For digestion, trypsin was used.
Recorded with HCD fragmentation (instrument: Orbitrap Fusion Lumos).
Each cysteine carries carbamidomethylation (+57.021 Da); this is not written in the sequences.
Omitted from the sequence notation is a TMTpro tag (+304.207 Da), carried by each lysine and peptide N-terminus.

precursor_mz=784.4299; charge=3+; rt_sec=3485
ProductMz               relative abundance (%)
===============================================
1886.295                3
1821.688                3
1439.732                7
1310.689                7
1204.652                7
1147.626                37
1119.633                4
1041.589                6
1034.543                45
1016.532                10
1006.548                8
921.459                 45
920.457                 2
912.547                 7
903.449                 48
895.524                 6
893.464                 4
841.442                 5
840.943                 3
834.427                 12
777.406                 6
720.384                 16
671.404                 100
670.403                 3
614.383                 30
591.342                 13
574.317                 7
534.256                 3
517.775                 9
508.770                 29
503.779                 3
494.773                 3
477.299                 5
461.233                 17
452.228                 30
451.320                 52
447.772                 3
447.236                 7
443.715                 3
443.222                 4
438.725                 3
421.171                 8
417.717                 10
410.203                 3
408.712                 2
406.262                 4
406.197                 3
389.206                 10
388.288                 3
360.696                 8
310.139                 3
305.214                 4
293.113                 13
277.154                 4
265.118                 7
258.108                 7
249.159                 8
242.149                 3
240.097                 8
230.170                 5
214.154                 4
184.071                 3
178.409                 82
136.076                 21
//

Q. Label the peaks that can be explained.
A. y1 +K at 451.320, y2 +Y at 614.383, y3 +G at 671.404, y5 +QL at 912.547, y6 +E at 1041.589, y7 +Y at 1204.652, b1 +T at 406.262, b2 +A at 477.299, b3 +N at 591.342, b4 +E at 720.384, b5 +G at 777.406, b6 +G at 834.427, b7 +S at 921.459, b8 +L at 1034.543, b9 +L at 1147.626, b10 +Y at 1310.689, b11 +E at 1439.732, y5-NH3 at 895.524, b3-NH3 at 574.317, b7-H2O at 903.449, b8-H2O at 1016.532, a7 at 893.464, a8 at 1006.548, a9 at 1119.633, int(QL-CO) at 214.154, int(EQ-H2O) at 240.097, int(QL) at 242.149, int(LY-CO) at 249.159, int(EQ) at 258.108, int(YE-CO) at 265.118, int(LY) at 277.154, int(YE) at 293.113, int(LYE) at 406.197, int(YEQ) at 421.171, int(LYEQ) at 534.256, imm(Y) at 136.076, tag ion at 305.214

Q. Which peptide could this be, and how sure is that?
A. TANEGGSLLYEQLGYK
Chance of being right: 99%

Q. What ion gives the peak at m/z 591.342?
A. Ion: b3. m/z: 591.342. Corresponds to the first 3 residues (TAN), charge 1+.

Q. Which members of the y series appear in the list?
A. y1, y2, y3, y5, y6 and y7.

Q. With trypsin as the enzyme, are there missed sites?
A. The peptide contains none.

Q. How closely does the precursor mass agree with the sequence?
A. Theory gives m/z 784.4295; the error is then +0.6 ppm.